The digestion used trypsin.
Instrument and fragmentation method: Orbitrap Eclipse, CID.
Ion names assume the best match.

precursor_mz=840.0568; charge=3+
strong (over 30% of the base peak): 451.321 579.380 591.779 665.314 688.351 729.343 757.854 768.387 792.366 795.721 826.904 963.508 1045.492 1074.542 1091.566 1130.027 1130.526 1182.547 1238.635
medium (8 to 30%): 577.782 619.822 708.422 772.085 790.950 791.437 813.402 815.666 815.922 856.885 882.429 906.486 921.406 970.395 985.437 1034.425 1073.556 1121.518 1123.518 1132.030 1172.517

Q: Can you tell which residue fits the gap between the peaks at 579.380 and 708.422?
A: A difference of 129.042 is observed; it matches glutamate (E), residue mass 129.043.

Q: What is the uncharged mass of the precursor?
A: 2517.149 Da, the result of (m/z minus 1.00728) times 3.

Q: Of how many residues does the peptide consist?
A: Residue count: 15.

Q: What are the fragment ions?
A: y1+ (451.321), y2+ (579.380), y3+ (708.422), b4+ (768.387), b5+ (882.429), b6+ (1045.492), b7+ (1182.547), b7++ (591.779), b8++ (665.314), b9++ (729.343), b10++ (757.854), b13++ (970.395), b14++ (1034.425), y5-H3PO4+ (906.486), y6-H3PO4+ (963.508), y7-H3PO4+ (1091.566), y7-NH3+ (1172.517), y8-H3PO4+ (1238.635), y8-H3PO4++ (619.822), y9-H3PO4++ (688.351), y11-H3PO4++ (826.904), b11-H3PO4++ (792.366), b12-H3PO4++ (856.885), b13-H3PO4++ (921.406), b14-H3PO4++ (985.437)

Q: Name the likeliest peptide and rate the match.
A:
- (+304.21)-NAYDNYHFQGS(+79.97)EEQK(+304.21) | 99%

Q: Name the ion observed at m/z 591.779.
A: The identity of the m/z 591.779 peak is b7++: the first 7 residues (NAYDNYH), charge 2+.

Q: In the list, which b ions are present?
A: b4, b5, b6, b7, b8, b9, b10, b13 and b14.

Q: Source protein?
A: CG2-related protein, putative (PF3D7_1232500, A0A144A1B9), residues 747 to 761.